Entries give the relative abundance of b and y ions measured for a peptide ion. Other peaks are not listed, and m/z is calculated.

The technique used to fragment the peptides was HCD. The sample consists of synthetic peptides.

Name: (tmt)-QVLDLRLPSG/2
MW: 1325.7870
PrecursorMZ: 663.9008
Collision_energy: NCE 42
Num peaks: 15
163.071 3 y2
260.124 50 y3
358.229 57 b1
373.208 9 y4
457.297 35 b2
477.800 19 b6^2
529.309 5 y5
534.342 1 b7^2
570.381 20 b3
642.393 100 y6
685.408 74 b4
757.420 4 y7
798.492 11 b5
870.504 4 y8
969.573 7 y9

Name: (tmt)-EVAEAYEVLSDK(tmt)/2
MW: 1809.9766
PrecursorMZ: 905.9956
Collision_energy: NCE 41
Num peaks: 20
359.213 100 b1
376.276 77 y1
458.281 53 b2
491.303 13 y2
529.318 44 b3
578.335 28 y3
658.361 67 b4
691.419 19 y4
729.398 48 b5
790.487 10 y5
892.461 22 b6
919.530 6 y6
1021.504 34 b7
1082.593 5 y7
1120.572 9 b8
1153.630 4 y8
1233.656 2 b9
1282.673 1 y9
1353.710 2 y10
1435.715 1 b11

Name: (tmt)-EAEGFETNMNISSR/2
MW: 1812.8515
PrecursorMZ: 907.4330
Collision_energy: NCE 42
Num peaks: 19
175.119 60 y1
262.151 15 y2
349.183 22 y3
359.213 100 b1
430.250 40 b2
462.267 15 y4
559.292 62 b3
576.310 11 y5
616.314 56 b4
707.350 8 y6
763.382 47 b5
821.393 8 y7
892.425 36 b6
922.441 16 y8
993.473 14 b7
1051.484 4 y9
1107.516 17 b8
1238.556 3 b9
1255.574 14 y11

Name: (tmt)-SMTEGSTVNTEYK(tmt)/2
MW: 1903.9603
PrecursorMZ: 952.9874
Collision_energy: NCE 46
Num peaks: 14
317.202 100 b1
376.276 50 y1
448.243 61 b2
539.339 35 y2
549.290 36 b3
668.382 8 y3
678.333 33 b4
735.354 29 b5
769.429 6 y4
822.386 28 b6
883.472 4 y5
923.434 15 b7
1022.503 4 b8
1136.546 4 b9

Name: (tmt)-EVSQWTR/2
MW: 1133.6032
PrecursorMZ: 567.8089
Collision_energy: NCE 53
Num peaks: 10
175.119 73 y1
276.167 12 y2
359.213 100 b1
458.281 42 b2
462.246 5 y3
545.313 30 b3
590.305 2 y4
673.372 9 b4
677.337 3 y5
776.405 4 y6

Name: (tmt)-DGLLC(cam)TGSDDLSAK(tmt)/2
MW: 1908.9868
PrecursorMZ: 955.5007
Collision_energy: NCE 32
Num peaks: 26
345.197 78 b1
376.276 75 y1
402.219 39 b2
447.313 44 y2
515.303 100 b3
534.345 52 y3
628.387 69 b4
647.429 87 y4
762.456 44 y5
788.417 32 b5
877.483 11 y6
889.465 15 b6
946.487 44 b7
964.515 9 y7
1021.536 26 y8
1033.519 5 b8
1122.584 21 y9
1148.546 22 b9
1263.572 36 b10
1282.615 24 y10
1376.656 8 b11
1395.699 14 y11
1463.689 7 b12
1508.783 2 y12
1534.726 5 b13
1565.804 12 y13

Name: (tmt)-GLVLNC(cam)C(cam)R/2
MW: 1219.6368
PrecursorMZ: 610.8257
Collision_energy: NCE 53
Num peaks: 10
175.119 28 y1
287.192 65 b1
335.150 9 y2
400.276 100 b2
495.180 3 y3
499.344 56 b3
609.223 2 y4
612.428 9 b4
722.307 2 y5
726.471 3 b5

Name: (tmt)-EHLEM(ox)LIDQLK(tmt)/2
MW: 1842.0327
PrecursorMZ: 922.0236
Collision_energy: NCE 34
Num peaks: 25
359.213 66 b1
376.276 73 y1
443.221 3 b5^2
489.360 28 y2
496.272 69 b2
499.763 3 b6^2
556.305 1 b7^2
609.356 50 b3
613.818 2 b8^2
617.418 100 y3
732.445 41 y4
738.398 53 b4
742.921 12 y10^2
845.529 23 y5
885.434 10 b5
958.613 16 y6
998.518 8 b6
1105.649 5 y7
1111.602 4 b7
1226.629 12 b8
1234.691 4 y8
1347.776 2 y9
1354.687 2 b9
1467.771 3 b10
1484.834 2 y10

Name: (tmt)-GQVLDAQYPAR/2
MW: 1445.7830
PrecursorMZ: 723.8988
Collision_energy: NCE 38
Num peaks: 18
175.119 40 y1
246.156 2 y2
287.192 18 b1
343.209 24 y3
415.250 41 b2
506.272 10 y4
514.319 36 b3
627.403 17 b4
634.331 5 y5
705.368 100 y6
742.430 73 b5
813.467 21 b6
820.395 11 y7
933.479 11 y8
941.525 32 b7
1032.547 7 y9
1104.589 7 b8
1160.606 4 y10

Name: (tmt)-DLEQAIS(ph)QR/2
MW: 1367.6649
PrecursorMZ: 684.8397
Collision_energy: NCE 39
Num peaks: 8
175.119 76 y1
303.178 29 y2
345.197 100 b1
458.281 43 b2
587.324 83 b3
715.382 91 b4
786.419 68 b5
899.504 14 b6